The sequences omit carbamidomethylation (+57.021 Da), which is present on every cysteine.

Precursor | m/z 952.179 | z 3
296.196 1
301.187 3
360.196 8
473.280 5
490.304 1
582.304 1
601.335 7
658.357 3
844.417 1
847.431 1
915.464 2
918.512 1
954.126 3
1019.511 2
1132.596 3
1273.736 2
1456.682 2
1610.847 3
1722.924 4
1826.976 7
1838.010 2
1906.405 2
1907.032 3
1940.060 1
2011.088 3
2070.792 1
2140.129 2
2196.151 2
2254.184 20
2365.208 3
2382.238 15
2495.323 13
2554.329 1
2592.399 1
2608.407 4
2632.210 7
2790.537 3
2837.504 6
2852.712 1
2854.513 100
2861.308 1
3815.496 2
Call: M[Oxidation]VLLQGGEALPFSHLILATGSTGPFPGK
Match probability: 0.99
Chemical formula: C131H208N32O37S; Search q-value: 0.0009; From protein: Ferroptosis suppressor protein 1 (Aifm2, Q8BUE4); Species: Mus musculus; Observed mass: 2853.515 Da; Order not shown by the fragments: M1-V2, P11-I16, G20-F25, P26-K28
Matched peaks: 301.19 [y3 +PGK] | 847.43 [y9] | 1019.51 [y11 +AT] | 1132.60 [y12 +L] | 1826.98 [y18] | 1940.06 [y19 +L] | 2011.09 [y20 +A] | 2140.13 [y21 +E] | 2254.18 [y23 +GG] | 2382.24 [y24 +Q] | 2495.32 [y25 +L] | 2608.41 [y26 +L] | 360.20 [b3 +M[Oxidation]VL] | 473.28 [b4 +L] | 601.34 [b5 +Q] | 658.36 [b6 +G] | 844.42 [b8 +GE] | 915.46 [b9 +A] | 1722.92 [b16] | 918.51 [b17^2+ +L] | 1907.03 [b18 +A] | 2554.33 [b25] | 2365.21 [y24-NH3] | 296.20 [b3-CH4SO] | 2854.51 [precursor] | 582.30 [int PFSHL]

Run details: The sample is from Mus musculus. Sample details: treatment: proximity-dependent biotinylation of Lima1 interactors; extract: anti-biotin antibody enrichment of biotinylated peptides. Peptides were generated by digestion with trypsin. Instrument = timsTOF Pro. Multiply charged fragments may be listed at their singly charged m/z, since the data were charge-deconvoluted.